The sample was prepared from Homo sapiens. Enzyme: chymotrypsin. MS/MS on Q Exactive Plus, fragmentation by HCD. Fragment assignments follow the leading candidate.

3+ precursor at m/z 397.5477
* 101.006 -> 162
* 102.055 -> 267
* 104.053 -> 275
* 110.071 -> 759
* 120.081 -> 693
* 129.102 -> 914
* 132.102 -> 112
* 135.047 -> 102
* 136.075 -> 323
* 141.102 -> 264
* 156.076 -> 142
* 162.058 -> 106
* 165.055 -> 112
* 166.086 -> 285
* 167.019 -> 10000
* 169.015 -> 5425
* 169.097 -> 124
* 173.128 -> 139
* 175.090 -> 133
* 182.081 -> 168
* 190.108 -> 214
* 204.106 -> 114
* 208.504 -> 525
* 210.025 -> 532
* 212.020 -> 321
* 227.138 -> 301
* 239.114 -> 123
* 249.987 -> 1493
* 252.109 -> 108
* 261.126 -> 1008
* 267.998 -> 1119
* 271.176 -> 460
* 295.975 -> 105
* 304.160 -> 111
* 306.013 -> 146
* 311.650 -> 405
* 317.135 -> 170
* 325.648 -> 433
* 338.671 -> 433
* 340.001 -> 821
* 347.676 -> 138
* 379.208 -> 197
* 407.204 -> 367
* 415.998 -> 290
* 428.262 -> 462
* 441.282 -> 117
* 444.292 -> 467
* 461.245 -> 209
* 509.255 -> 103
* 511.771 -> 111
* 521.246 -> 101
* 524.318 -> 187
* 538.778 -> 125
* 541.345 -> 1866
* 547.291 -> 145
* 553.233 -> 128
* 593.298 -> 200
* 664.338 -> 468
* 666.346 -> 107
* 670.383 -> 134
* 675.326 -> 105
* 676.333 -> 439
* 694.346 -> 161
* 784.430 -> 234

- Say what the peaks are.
  132.102 y1+ +L
444.292 y4+ +GVR
541.345 y5+ +P
271.176 y5++
670.383 y6+ +E
784.430 y7+ +N
461.245 y8++ +H
511.771 y9++ +T
547.291 y10++ +A
169.097 b2+ +PA
407.204 b4+ +TH
204.106 b4++
521.246 b5+ +N
261.126 b5++
325.648 b6++ +E
524.318 y5-NH3+
538.778 y10-NH3++
317.135 b6-NH3++
141.102 a2+
379.208 a4+
102.055 immonium E
110.071 immonium H

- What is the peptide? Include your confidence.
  {"PATHNEPGVRL": "99%"}

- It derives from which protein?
  Septin-11 (SEPTIN11, Q9NVA2), residues 70 to 80.